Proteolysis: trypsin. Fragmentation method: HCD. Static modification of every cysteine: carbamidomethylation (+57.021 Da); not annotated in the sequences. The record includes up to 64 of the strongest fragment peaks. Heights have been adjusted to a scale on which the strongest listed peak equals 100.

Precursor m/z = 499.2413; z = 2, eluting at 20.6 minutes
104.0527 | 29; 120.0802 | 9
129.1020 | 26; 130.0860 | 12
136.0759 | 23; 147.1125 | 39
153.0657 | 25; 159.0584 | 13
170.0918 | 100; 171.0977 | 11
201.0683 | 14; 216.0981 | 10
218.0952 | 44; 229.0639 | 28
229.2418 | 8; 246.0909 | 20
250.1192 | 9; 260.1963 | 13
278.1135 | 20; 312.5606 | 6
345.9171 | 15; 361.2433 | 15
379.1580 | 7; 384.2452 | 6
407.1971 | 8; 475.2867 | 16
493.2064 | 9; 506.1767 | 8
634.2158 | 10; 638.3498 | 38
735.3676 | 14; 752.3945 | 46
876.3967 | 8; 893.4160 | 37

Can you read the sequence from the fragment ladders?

Precursor at m/z 499.2413 and 2+, hence neutral mass 996.468 Da.

y ladder, read from the C-terminal end, beginning with water plus a proton (19.018):
y1 147.1125: +128.0947 = K
y2 260.1963: +113.0838 = L/I
y3 361.2433: +101.0470 = T
y4 475.2867: +114.0434 = N
y5 638.3498: +163.0631 = Y
y6 752.3945: +114.0447 = N
Delta (MH+ - last y): 245.08 = maybe M + N; order not shown

Putting the steps together: [gap 245.08]NYNTLK. This is not a full sequence. Any L could be I.

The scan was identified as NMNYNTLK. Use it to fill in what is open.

NM accounts for the 245.08 gap (calc. 245.083).
The whole peptide comes to 996.470 Da, against 996.468 measured.

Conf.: very strong
Peak labels:
y1: 147.1125
y2: 260.1963
y3: 361.2433
y4: 475.2867
y5: 638.3498
y6: 752.3945
b2: 246.0909
y1-H2O: 129.1020
y1-NH3: 130.0860
y6-NH3: 735.3676
b2-NH3: 229.0639
a2: 218.0952
internal NT: 216.0981
internal NY-CO: 250.1192
internal NY: 278.1135
internal YNT: 379.1580
internal NYNT: 493.2064
imm(M): 104.0527
imm(Y): 136.0759